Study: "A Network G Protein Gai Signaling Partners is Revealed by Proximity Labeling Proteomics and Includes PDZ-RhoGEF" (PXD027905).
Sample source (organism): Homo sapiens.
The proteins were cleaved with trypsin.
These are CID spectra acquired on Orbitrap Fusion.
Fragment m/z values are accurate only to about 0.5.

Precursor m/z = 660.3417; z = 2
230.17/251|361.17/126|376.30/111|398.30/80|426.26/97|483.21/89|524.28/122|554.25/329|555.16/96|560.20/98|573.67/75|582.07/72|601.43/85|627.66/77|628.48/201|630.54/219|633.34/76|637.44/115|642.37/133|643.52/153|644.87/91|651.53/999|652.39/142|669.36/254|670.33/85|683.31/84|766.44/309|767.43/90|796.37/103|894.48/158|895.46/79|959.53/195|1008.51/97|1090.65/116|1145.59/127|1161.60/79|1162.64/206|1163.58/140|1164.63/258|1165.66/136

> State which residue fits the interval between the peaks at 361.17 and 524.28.
For a gap of 163.11, the match is tyrosine (Y), with residue mass 163.06.

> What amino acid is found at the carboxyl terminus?
Residue: arginine (R).

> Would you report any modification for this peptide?
Yes, as follows: a TMT 6/10/11-plex tag on the N-terminus.

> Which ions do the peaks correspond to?
361.17 b1+, 426.26 y3+, 483.21 y4+, 524.28 b2+, 554.25 y5+, 555.16 y5+ iso1, 637.44 b3+, 651.53 prec-H2O++, 683.31 y6+, 766.44 b4+, 767.43 b4+ iso1, 796.37 y7+, 894.48 b6+, 895.46 b6+ iso1, 959.53 y8+, 1008.51 b7+, 1145.59 b8+

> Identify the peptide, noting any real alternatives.
  (+229.16)-MYIEAGNHR (99%)

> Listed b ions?
b1, b2, b3, b4, b6, b7 and b8.

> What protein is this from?
Antiviral innate immune response effector IFIT1 (IFIT1, P09914), residues 349 to 357.

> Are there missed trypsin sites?
The peptide contains none.